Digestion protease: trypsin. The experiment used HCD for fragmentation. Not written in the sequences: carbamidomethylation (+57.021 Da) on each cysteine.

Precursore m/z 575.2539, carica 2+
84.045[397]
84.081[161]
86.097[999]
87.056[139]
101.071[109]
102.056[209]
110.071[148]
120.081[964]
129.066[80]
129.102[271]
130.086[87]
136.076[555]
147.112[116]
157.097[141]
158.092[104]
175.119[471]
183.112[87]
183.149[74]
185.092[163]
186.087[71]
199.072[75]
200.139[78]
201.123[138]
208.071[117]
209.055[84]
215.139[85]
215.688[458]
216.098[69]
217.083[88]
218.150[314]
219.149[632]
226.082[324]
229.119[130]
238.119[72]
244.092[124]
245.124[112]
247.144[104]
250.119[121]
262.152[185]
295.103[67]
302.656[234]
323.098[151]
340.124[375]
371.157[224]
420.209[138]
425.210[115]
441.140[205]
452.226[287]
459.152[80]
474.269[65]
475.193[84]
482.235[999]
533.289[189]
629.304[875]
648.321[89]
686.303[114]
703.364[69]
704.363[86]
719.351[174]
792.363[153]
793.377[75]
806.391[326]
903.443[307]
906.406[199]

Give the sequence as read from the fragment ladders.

Precursor m/z 575.2539, charge 2+, neutral mass 1148.493 Da.

y ions read from the C-terminal end; the starting point is water plus a proton (19.018):
y1 175.119: +156.101 = R
y2 262.152: +87.033 = S
y3 425.210: +163.058 = Y
y4 482.235: +57.025 = G
y5 629.304: +147.069 = F
y6 792.363: +163.059 = Y
y7 906.406: +114.043 = N
Beyond the last y ion, up to the whole peptide (MH+): 243.09 = a gap that could be D + Q, or E + N, or G + W

Reading, N- to C-terminus: <243.09>NYFGYSR (unresolved stretches are given as masses).

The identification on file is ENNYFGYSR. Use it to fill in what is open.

EN weighs 243.086, for the gap of 243.09.
Peptide mass: 1148.489 Da (calculated).

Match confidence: almost certain, 99%
Annotated peaks: immonium E-H2O 84.045; immonium N 87.056; a1+ 102.056; immonium F 120.081; immonium Y 136.076; y1-NH3+ 158.092; y1+ 175.119; a2+ 216.098; b2-H2O+ 226.082; b2+ 244.092; y2-NH3+ 245.124; y2+ 262.152; b3-H2O+ 340.124; y3+ 425.210; y4+ 482.235; y5+ 629.304; y6+ 792.363; y7+ 906.406
Probably co-isolated: FVPSADISDAK [z=2] - y1+ 147.112; y2+ 218.150; b2+ 247.144; y4+ 420.209; y5+ 533.289; y6+ 648.321; y7+ 719.351; y8+ 806.391; y9+ 903.443